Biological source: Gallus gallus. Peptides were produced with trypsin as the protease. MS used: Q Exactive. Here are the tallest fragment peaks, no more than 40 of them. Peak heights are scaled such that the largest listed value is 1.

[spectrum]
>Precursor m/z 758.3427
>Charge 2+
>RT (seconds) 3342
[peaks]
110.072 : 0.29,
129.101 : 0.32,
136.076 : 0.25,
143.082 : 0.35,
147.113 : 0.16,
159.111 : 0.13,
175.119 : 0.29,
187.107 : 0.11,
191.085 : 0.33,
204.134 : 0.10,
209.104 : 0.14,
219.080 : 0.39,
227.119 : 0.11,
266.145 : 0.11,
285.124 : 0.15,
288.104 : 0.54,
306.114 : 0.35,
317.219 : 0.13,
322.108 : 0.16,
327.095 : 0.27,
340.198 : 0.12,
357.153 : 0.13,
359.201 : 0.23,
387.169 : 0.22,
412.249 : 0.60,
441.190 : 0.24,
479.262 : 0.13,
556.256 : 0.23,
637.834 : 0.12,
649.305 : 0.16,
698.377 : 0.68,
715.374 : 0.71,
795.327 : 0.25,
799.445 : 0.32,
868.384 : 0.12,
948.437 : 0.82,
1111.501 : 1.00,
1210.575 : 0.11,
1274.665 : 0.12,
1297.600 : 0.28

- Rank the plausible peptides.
  SMSVYC[Methylthio]TPNKPSR (confidence 0.99)

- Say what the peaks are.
  136.076 = imm. Y | 175.119 = y1 | 187.107 = int. SV | 191.085 = a2 | 219.080 = b2 | 288.104 = b3-H2O | 306.114 = b3 | 340.198 = int. PNK | 359.201 = y3 | 387.169 = b4-H2O | 556.256 = y9++ | 649.305 = y11++ | 799.445 = y7 | 948.437 = y8 | 1111.501 = y9 | 1210.575 = y10 | 1297.600 = y11